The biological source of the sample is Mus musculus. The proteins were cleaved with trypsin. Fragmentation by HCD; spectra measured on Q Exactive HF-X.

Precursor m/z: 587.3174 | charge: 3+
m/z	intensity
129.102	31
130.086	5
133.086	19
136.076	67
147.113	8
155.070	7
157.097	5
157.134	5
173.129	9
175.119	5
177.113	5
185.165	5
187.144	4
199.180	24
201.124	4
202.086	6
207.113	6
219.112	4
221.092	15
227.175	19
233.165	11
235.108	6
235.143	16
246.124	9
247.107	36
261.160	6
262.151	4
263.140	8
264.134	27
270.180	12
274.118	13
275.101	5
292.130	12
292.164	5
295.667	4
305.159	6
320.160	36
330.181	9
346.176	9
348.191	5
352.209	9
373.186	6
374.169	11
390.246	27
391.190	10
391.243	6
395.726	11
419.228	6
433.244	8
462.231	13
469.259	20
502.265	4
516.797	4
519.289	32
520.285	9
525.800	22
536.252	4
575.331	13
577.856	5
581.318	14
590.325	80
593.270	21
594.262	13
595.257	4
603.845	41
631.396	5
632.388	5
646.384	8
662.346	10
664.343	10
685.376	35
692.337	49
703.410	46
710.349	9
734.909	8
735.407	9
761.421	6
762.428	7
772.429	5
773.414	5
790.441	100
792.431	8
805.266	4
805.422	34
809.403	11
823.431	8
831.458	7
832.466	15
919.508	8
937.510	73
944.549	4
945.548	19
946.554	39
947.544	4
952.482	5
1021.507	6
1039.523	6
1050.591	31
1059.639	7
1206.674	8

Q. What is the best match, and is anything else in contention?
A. QYVYGVLFSLAESRK
Probability correct: 99%

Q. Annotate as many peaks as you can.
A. 129.102 = y1-H2O, 130.086 = y1-NH3, 136.076 = immonium Y, 147.113 = y1, 157.097 = internal-GV, 173.129 = internal-SL-CO, 201.124 = internal-SL, 207.113 = internal-FS-CO, 221.092 = internal-YG, 233.165 = internal-LF-CO, 235.108 = internal-FS, 235.143 = internal-YV-CO, 261.160 = internal-LF, 263.140 = internal-YV, 264.134 = a2, 270.180 = internal-GVL, 274.118 = b2-H2O, 275.101 = b2-NH3, 292.130 = b2, 295.667 = y5²⁺, 320.160 = internal-VYG, 330.181 = internal-LFS-H2O, 348.191 = internal-LFS, 352.209 = y6²⁺, 373.186 = b3-H2O, 374.169 = b3-NH3, 390.246 = y3, 395.726 = y7²⁺, 419.228 = internal-VYGV, 433.244 = internal-YGVL, 469.259 = y8²⁺, 502.265 = y4-NH3, 516.797 = y9-H2O²⁺, 519.289 = y4, 525.800 = y9²⁺, 536.252 = b4-H2O, 575.331 = y10²⁺, 581.318 = precursor-H2O³⁺, 590.325 = y5, 593.270 = b5-H2O, 603.845 = y11²⁺, 685.376 = y12²⁺, 692.337 = b6-H2O, 703.410 = y6, 710.349 = b6, 734.909 = y13²⁺, 735.407 = y13²⁺ 13C, 772.429 = y7-H2O, 773.414 = y7-NH3, 790.441 = y7, 805.422 = b7-H2O, 823.431 = b7, 937.510 = y8, 1039.523 = b9-H2O, 1050.591 = y9, 1206.674 = y11

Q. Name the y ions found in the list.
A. y1, y3, y4, y5, y6, y7, y8, y9, y10, y11, y12 and y13.

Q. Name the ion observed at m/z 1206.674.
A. The signal at m/z 1206.674 is annotated y11: the last 11 residues (GVLFSLAESRK), charge 1+.

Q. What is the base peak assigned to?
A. m/z 790.441 is identified as y7, representing the last 7 residues (SLAESRK), charge 1+.